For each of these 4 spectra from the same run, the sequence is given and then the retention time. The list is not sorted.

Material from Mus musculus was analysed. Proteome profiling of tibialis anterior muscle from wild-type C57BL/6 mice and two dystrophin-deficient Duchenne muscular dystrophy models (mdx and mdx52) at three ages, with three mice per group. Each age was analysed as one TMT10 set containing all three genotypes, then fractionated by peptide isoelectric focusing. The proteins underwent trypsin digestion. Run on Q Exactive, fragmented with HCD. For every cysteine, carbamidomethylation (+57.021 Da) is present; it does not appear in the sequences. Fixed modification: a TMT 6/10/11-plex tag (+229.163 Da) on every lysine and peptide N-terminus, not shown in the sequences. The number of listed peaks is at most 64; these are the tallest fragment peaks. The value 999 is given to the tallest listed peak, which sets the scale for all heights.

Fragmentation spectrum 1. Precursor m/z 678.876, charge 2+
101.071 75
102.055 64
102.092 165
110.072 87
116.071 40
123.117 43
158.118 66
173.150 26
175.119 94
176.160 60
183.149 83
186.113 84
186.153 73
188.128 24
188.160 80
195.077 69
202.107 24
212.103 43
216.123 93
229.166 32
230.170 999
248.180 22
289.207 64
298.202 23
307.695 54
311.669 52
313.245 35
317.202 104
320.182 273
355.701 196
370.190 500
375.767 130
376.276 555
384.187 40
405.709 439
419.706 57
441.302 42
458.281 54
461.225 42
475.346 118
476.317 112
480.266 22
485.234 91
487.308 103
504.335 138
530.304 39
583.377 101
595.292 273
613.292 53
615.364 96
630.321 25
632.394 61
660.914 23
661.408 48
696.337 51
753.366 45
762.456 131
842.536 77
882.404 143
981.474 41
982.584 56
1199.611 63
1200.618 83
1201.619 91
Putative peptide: SYDTGEVK - 99%
Ions assigned:
- 376.276: y1
- 475.346: y2
- 661.408: y4
- 762.456: y5
- 317.202: b1
- 480.266: b2
- 595.292: b3
- 696.337: b4
- 753.366: b5
- 882.404: b6
- 981.474: b7
- 289.207: a1
- 102.055: imm. E
- 230.170: cleaved tag
RT (min): 27.3

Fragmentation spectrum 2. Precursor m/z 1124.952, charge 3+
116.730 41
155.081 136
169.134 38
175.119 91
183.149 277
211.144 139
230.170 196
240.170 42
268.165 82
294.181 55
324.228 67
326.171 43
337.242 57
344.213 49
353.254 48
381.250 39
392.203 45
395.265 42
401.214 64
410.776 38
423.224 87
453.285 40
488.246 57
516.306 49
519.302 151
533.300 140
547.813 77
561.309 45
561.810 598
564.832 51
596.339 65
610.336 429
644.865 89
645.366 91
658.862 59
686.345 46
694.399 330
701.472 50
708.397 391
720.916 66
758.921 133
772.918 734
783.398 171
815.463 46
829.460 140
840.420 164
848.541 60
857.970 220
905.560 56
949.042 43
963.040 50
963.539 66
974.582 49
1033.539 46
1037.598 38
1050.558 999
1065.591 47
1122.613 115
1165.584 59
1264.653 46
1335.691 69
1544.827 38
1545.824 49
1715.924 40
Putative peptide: NKFGCGPPVEIGPILAVDPLGPPTSPER - 99%
Ions assigned:
- 175.119: y1
- 401.214: y3
- 488.246: y4
- 686.345: y6
- 783.398: y7
- 392.203: y7^2
- 840.420: y8
- 1050.558: y10
- 1165.584: y11
- 1264.653: y12
- 1335.691: y13
- 1715.924: y17
- 344.213: b1
- 701.472: b2
- 848.541: b3
- 905.560: b4
- 453.285: b4^2
- 1065.591: b5
- 533.300: b5^2
- 1122.613: b6
- 561.810: b6^2
- 610.336: b7^2
- 658.862: b8^2
- 708.397: b9^2
- 1544.827: b10
- 772.918: b10^2
- 829.460: b11^2
- 857.970: b12^2
- 963.040: b14^2
- 1033.539: y10-17
- 1037.598: a5
- 155.081: int. GP
- 183.149: int. PI-28
- 211.144: int. PI
- 268.165: int. IGP
- 294.181: int. PPV
- 324.228: int. PIL
- 326.171: int. PVE
- 381.250: int. IGPI
- 395.265: int. PILA
- 423.224: int. PPVE
- 230.170: cleaved tag
- 963.539: b14^2 M+1
- 1545.824: b10 M+1
RT (min): 56.9

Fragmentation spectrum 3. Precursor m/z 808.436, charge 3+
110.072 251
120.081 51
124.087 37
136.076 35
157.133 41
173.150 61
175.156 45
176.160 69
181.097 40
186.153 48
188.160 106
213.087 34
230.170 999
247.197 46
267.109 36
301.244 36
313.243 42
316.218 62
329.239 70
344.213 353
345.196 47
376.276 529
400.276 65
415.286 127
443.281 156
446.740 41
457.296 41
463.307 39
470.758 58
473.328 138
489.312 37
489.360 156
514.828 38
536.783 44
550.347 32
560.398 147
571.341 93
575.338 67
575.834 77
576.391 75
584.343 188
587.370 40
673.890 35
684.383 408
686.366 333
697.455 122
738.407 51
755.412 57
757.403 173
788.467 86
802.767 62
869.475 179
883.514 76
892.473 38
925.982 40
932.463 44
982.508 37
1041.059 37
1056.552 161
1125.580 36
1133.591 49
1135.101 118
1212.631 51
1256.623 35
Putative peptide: NVQDAIADAEQRGEHALK - 99%
Ions assigned:
- 376.276: y1
- 489.360: y2
- 560.398: y3
- 697.455: y4
- 883.514: y6
- 584.343: y8^2
- 684.383: y10^2
- 869.475: y14^2
- 344.213: b1
- 443.281: b2
- 571.341: b3
- 686.366: b4
- 757.403: b5
- 1056.552: b8
- 1256.623: b10
- 932.463: b15^2
- 575.338: y8-18^2
- 575.834: y8-17^2
- 982.508: y16-17^2
- 316.218: a1
- 415.286: a2
- 802.767: precursor-17^3
- 267.109: int. EH
- 110.072: imm. H
- 230.170: cleaved tag
RT (min): 45.0

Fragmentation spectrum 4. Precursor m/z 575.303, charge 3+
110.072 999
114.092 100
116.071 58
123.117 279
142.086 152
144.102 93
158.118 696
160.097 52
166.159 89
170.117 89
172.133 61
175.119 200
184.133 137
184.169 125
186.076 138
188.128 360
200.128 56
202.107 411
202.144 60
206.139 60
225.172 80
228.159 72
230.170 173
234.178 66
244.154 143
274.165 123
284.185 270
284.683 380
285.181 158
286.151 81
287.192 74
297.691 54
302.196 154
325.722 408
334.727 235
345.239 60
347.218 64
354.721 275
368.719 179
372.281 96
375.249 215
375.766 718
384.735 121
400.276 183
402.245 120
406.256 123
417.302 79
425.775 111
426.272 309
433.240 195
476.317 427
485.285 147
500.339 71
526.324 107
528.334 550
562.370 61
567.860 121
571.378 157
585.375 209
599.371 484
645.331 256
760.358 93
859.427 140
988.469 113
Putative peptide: GIQAHEVDNEVQR - 99%
Ions assigned:
- 175.119: y1
- 402.245: y3
- 645.331: y5
- 760.358: y6
- 859.427: y7
- 988.469: y8
- 287.192: b1
- 400.276: b2
- 528.334: b3
- 599.371: b4
- 368.719: b5^2
- 433.240: b6^2
- 286.151: y2-17
- 372.281: a2
- 500.339: a3
- 571.378: a4
- 110.072: imm. H
- 230.170: cleaved tag
RT (min): 21.9